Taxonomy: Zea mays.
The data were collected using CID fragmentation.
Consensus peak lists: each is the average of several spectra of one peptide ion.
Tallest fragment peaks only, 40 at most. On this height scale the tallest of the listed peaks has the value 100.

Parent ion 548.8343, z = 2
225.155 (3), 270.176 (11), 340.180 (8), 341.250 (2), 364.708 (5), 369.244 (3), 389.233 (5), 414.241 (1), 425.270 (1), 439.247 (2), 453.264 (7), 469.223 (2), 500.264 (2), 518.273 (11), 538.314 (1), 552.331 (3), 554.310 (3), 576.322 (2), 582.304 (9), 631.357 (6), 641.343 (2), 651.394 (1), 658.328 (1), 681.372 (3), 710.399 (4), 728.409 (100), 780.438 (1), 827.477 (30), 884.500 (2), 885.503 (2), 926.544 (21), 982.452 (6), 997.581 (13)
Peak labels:
y3 389.233
y4 518.273
y5 631.357
y6 728.409
y6(2+) 364.708
y7 827.477
y7(2+) 414.241
y8 926.544
y9 997.581
b3 270.176
b4 369.244
y4-H2O 500.264
y6-H2O 710.399
a4 341.250
internal PIE 340.180
internal VPIE 439.247
internal PIEL 453.264
internal PIELE 582.304
Match: VAVVPIELEK (prob. 99%)
Modifications: none
Formula: C51H89N11O15
Intensity explained: 88%
Cleavages seen: 7 of 9